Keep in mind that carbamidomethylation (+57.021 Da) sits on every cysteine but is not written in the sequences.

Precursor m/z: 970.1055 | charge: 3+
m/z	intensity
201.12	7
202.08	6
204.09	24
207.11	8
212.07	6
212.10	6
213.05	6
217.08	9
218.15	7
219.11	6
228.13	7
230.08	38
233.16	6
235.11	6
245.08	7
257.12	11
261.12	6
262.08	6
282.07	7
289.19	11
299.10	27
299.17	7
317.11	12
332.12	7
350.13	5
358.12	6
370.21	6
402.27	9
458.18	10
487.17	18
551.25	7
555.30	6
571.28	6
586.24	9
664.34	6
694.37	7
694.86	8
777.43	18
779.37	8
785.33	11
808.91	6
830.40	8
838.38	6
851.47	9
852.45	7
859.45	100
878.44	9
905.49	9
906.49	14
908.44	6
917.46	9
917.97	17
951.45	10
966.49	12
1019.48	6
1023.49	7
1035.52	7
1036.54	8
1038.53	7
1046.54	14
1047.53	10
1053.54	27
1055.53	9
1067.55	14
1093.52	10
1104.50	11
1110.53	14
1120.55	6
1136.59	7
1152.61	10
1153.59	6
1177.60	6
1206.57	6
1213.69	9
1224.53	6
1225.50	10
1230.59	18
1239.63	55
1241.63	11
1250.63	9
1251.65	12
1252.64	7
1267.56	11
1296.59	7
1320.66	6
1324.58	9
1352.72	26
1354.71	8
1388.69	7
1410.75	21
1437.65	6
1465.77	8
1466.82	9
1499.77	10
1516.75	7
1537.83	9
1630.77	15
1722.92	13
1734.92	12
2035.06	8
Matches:
1. NDSFDTCMSEGQALISVGHPSSGEIAAK (confidence 0.90)
Chemical formula: C120H190N34O46S2
Calculated mass: 2907.3015 Da
Precursor mass error: -2.3 ppm
Explained intensity: 32%
Cleavages seen: 9 of 27
From protein: Spectrin alpha chain (A0A5K4F8H0)
Position in protein: 416-443
What each peak is: 859.45 = y9, 1239.63 = y13, 230.08 = b2, 299.10 = b3-H2O, 1352.72 = y14, 317.11 = b3, 289.19 = y3, 257.12 = int. GQA, 1152.61 = y12, 402.27 = y4, 218.15 = y2, 201.12 = y2-NH3, 332.12 = int. DSF-H2O, 1035.52 = y11-H2O, 213.05 = b2-NH3, 212.07 = b2-H2O, 571.28 = int. PSSGEI, 370.21 = int. GQAL, 202.08 = a2, 350.13 = int. DSF

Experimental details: Sample species: Schistosoma mansoni. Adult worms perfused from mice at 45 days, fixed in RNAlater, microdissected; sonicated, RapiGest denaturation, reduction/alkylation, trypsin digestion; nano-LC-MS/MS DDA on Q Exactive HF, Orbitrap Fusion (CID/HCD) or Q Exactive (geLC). Experimental condition: material: male posterior third (back end); time: adult, 45 days after mouse infection; sex: male. Proteolytic enzyme: trypsin.